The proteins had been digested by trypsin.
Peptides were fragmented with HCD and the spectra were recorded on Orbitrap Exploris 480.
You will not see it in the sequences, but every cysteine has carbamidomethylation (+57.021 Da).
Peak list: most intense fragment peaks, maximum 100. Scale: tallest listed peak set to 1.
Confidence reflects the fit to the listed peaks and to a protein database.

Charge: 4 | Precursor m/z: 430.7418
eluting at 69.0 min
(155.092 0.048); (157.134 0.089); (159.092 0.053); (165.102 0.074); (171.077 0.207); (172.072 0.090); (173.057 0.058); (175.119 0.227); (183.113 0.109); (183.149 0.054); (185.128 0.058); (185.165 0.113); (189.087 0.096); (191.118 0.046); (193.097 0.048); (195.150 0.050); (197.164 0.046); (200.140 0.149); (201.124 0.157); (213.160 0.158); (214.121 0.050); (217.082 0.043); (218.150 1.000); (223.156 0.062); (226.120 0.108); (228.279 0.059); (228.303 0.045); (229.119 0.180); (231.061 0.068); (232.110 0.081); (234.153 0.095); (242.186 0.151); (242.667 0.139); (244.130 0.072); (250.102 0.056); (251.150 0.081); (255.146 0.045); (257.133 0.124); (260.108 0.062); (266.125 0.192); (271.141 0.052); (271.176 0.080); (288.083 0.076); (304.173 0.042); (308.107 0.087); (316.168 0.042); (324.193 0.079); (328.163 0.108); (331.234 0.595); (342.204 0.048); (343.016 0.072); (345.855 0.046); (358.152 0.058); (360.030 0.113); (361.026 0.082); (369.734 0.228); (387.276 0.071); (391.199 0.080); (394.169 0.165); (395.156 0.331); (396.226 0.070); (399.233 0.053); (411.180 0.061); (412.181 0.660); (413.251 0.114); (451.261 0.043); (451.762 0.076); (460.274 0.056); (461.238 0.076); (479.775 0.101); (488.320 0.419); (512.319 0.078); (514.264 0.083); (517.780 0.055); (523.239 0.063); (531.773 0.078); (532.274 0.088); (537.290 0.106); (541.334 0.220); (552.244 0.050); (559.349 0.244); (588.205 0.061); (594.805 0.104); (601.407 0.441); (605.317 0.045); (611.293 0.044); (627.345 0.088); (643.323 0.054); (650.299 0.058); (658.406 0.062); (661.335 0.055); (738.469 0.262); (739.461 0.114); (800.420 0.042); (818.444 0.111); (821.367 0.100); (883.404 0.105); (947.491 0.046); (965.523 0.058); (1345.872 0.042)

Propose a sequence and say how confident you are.
IKGNVDKFCVEVLAK (prob. 99%)

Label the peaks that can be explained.
- 218.150: y2
- 331.234: y3
- 559.349: y5
- 818.444: y7
- 242.186: b2
- 413.251: b4
- 512.319: b5
- 627.345: b6
- 451.762: b8^2+
- 531.773: b9^2+
- 200.140: y2-H2O
- 201.124: y2-NH3
- 541.334: y5-H2O
- 396.226: b4-NH3
- 271.141: internal GNV
- 324.193: internal EVL-H2O
- 342.204: internal EVL
- 391.199: internal DKF
- 399.233: internal KGNV
- 532.274: b9^2+ M+1

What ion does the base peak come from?
At m/z 218.150: y2, corresponding to the last 2 residues (AK), charge 1+.